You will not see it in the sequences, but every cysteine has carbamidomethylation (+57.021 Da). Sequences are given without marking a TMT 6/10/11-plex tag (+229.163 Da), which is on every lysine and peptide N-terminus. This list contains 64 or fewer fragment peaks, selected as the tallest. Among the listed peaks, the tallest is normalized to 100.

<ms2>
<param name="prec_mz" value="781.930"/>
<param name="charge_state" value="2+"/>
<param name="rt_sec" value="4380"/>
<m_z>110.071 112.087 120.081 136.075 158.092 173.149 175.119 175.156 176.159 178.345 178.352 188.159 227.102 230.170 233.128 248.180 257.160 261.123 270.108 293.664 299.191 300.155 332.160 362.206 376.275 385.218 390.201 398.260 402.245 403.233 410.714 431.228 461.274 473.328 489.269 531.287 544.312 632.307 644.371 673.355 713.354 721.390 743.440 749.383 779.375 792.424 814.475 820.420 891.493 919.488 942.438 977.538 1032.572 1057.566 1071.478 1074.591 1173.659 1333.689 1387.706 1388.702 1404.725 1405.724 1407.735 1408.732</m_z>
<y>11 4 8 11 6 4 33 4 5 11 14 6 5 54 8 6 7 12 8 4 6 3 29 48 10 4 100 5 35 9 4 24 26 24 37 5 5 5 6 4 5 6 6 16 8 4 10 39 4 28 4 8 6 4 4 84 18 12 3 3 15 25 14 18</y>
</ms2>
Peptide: CVPYAVIEGAVR 99%
Modifications: only the fixed ones
Theoretical neutral mass: 1561.8489 Da
Bond coverage: 9 of 11
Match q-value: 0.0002
Precursor neutral mass: 1561.845 Da
Order taken from the database: G9-V11
Marked peaks: 112.087 [imm R-NH3] | 136.075 [imm Y] | 158.092 [y1-NH3] | 175.119 [y1] | 230.170 [intact tag] | 233.128 [internal PY-CO] | 257.160 [y2-NH3] | 261.123 [internal PY] | 300.155 [internal IEG] | 332.160 [internal PYA] | 362.206 [a1] | 385.218 [y4-NH3] | 390.201 [b1] | 402.245 [y4] | 431.228 [internal VPYA] | 461.274 [a2] | 489.269 [b2] | 531.287 [y5] | 544.312 [internal PYAVI] | 644.371 [y6] | 673.355 [internal PYAVIE] | 721.390 [a4] | 743.440 [y7] | 749.383 [b4] | 792.424 [a5] | 814.475 [y8] | 820.420 [b5] | 891.493 [a6] | 919.488 [b6] | 977.538 [y9] | 1032.572 [b7] | 1057.566 [y10-NH3] | 1074.591 [y10] | 1173.659 [y11]

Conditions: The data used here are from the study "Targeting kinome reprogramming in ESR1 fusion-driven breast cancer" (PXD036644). Species listed for the study: Homo sapiens and Mus musculus. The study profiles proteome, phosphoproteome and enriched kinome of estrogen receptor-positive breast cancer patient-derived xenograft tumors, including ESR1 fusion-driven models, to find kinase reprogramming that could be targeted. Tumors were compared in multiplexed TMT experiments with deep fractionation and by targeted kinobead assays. Sample details: material: patient-derived xenograft tumor; clinical group: ER-positive breast cancer; fraction: 04. Proteins were subjected to digestion with trypsin. For these measurements the instrument was LTQ Orbitrap and fragmentation was done by HCD.